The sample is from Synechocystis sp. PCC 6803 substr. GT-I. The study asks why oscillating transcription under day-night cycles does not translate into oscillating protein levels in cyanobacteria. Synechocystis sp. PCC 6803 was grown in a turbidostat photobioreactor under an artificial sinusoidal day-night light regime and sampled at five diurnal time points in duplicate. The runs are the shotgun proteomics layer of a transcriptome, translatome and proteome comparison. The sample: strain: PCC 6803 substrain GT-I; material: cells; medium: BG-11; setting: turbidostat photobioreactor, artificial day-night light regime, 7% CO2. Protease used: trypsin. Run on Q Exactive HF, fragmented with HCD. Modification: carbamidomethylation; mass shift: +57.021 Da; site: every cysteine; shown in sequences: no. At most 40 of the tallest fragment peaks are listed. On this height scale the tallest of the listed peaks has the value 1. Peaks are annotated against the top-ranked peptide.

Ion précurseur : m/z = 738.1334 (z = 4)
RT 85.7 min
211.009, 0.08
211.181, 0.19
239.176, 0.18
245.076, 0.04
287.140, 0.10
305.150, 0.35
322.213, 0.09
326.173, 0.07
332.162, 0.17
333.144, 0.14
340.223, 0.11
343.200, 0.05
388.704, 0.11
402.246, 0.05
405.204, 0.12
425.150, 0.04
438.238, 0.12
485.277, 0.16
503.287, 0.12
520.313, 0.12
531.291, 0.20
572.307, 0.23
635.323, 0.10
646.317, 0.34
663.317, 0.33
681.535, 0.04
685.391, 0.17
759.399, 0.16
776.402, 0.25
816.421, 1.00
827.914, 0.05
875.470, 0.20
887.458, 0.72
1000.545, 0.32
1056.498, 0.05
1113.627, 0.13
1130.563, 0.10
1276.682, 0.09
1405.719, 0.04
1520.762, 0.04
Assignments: no assignments
Candidates, best first: no confident match
Measured neutral mass: 2948.504 Da